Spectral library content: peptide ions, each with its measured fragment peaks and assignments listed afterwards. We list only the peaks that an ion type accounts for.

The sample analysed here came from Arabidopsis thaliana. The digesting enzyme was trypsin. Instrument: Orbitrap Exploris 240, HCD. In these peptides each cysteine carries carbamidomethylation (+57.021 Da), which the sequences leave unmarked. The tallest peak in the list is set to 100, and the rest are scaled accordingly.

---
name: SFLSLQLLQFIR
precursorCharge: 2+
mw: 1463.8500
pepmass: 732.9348
mz: [120.081, 175.120, 207.114, 235.109, 348.195, 435.276, 563.333, 676.422, 789.500, 917.562, 1030.654, 1117.676, 1230.756]
rel_int: [100, 54, 45, 34, 6, 6, 11, 19, 22, 32, 15, 36, 7]
ann: ["Imm-F", "y1", "a2", "b2", "b3", "y3", "y4", "y5", "y6", "y7", "y8", "y9", "y10"]
Certainty: near certain

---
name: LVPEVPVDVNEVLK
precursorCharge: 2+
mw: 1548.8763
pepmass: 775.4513
mz: [129.103, 130.087, 147.113, 185.165, 213.160, 326.172, 439.256, 506.788, 556.323, 602.353, 654.311, 669.374, 701.419, 816.447, 915.522, 1012.569, 1111.637, 1240.685, 1337.729]
rel_int: [9, 4, 9, 18, 7, 53, 4, 11, 9, 4, 6, 10, 6, 5, 7, 100, 14, 4, 9]
ann: ["y1-H2O", "y1-NH3", "y1", "a2", "b2", "int. VPE", "b4", "y9++", "y10++", "y5", "int. PVDVNE", "y12++", "y6", "y7", "y8", "y9", "y10", "y11", "y12"]
Certainty: near certain

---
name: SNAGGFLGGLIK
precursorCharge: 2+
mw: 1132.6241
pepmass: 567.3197
mz: [115.051, 120.081, 129.066, 129.103, 130.087, 147.113, 158.093, 174.088, 184.073, 185.056, 186.088, 202.083, 228.135, 255.110, 256.094, 260.198, 273.120, 313.115, 341.221, 370.137, 373.282, 430.306, 487.325, 517.205, 600.410, 747.482, 804.503, 861.524, 932.560]
rel_int: [16, 23, 5, 13, 9, 21, 8, 12, 5, 19, 7, 100, 6, 3, 5, 12, 16, 8, 6, 7, 3, 7, 28, 3, 26, 13, 27, 54, 41]
ann: ["int. GG", "Imm-F", "int. AG", "y1-H2O", "y1-NH3", "y1", "int. NA-CO", "a2", "b2-H2O", "b2-NH3", "int. NA", "b2", "int. LGG", "b3-H2O", "b3-NH3", "y2", "b3", "b4-NH3", "int. LGGL", "b5-NH3", "y3", "y4", "y5", "b6-NH3", "y6", "y7", "y8", "y9", "y10"]
Certainty: near certain

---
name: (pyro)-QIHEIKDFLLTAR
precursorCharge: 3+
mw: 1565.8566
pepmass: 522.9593
mz: [110.072, 120.081, 175.120, 197.129, 199.181, 215.140, 227.177, 229.129, 235.109, 246.157, 263.104, 334.189, 347.205, 362.183, 415.213, 424.220, 448.255, 460.289, 482.285, 491.225, 497.755, 573.375, 604.310, 720.442, 829.427, 835.469, 994.500]
rel_int: [38, 100, 30, 12, 8, 6, 8, 6, 13, 7, 8, 8, 53, 24, 10, 14, 6, 90, 5, 34, 14, 34, 17, 16, 6, 16, 6]
ann: ["Imm-H", "Imm-F", "y1", "a2", "int. LL-CO", "int. LT", "int. LL", "y2-NH3", "int. DF-CO", "y2", "int. DF", "a3", "y3", "b3", "b7-H2O++", "b7++", "y11+++", "y4", "y8++", "b4", "b8++", "y5", "b5", "y6", "b7-H2O", "y7", "b8"]
Certainty: near certain

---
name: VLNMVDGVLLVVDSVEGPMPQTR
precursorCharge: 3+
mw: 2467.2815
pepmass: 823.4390
mz: [175.120, 185.165, 213.160, 284.126, 327.204, 501.280, 557.315, 729.371, 786.396, 828.436, 915.437, 941.517, 1054.602, 1101.542, 1153.664, 1216.569, 1315.646]
rel_int: [30, 32, 26, 18, 16, 53, 10, 70, 100, 17, 76, 29, 28, 12, 12, 19, 12]
ann: ["y1", "a2", "b2", "int. EGP", "b3", "y4", "b5", "b7", "y7", "b8", "y8", "b9", "b10", "y10", "b11", "y11", "y12"]
Certainty: near certain

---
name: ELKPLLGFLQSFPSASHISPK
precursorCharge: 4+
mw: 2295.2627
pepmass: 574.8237
mz: [110.072, 120.081, 129.103, 147.114, 215.140, 216.099, 242.152, 244.167, 331.199, 462.253, 634.331, 634.827, 668.372, 733.465, 739.411, 751.474, 773.402, 880.538, 898.542, 923.498, 1070.566, 1157.608]
rel_int: [6, 100, 25, 10, 9, 5, 8, 11, 10, 36, 6, 10, 5, 10, 5, 7, 5, 10, 11, 32, 5, 5]
ann: ["Imm-H", "Imm-F", "y1-H2O", "y1", "a2", "int. QS", "int. LQ", "y2", "y3", "y9++", "y12-H2O++", "y12-NH3++", "y6", "b7-H2O", "y7", "b7", "y14++", "b8-H2O", "b8", "y9", "y10", "y11"]
Certainty: near certain